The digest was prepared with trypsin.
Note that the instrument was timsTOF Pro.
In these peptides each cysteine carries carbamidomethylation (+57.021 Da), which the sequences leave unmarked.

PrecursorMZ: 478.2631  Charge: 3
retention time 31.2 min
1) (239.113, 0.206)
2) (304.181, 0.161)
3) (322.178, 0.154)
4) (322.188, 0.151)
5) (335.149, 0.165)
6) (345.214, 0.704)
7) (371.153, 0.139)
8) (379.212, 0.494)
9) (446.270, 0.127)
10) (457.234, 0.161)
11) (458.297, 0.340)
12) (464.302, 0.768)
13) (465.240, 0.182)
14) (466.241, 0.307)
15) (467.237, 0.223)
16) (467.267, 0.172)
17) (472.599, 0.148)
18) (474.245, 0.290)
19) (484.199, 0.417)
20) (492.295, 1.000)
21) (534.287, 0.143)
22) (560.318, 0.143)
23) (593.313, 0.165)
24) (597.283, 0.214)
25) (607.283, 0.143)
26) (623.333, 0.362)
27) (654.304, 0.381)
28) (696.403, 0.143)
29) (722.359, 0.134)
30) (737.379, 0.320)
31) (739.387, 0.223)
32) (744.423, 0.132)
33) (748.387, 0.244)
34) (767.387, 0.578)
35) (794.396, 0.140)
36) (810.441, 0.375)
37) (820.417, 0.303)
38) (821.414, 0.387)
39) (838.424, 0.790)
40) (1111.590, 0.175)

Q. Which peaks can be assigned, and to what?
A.
| m/z | ion |
|---|---|
| 492.295 | b5 |
| 838.424 | b8 |
| 345.214 | y3 |
| 379.212 | b4 |
| 484.199 | int MNTH |
| 810.441 | y7 |
| 623.333 | b6 |
| 458.297 | y4 |
| 737.379 | b7 |
| 466.241 | int NTHI |
| 820.417 | b8-18 |
| 239.113 | int TH |
| 1111.590 | y10 |
| 593.313 | b11^2+ |
| 304.181 | b3-18 |
| 322.188 | b3 |
| 696.403 | y6 |

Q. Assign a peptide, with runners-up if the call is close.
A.
#1 HALGLMNTHIPTK - 0.99

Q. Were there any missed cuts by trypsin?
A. No missed cleavages.

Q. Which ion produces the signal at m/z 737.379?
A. m/z 737.379 is labelled b7, which refers to the first 7 residues (HALGLMN), charge 1+.

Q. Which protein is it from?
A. Medium-chain specific acyl-CoA dehydrogenase, mitochondrial (EDS130_LOCUS8398, A0A813XX18, Adineta ricciae), residues 85 to 97 (other genes whose proteins hold it: 1).

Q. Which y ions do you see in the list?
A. y3, y4, y6, y7 and y10.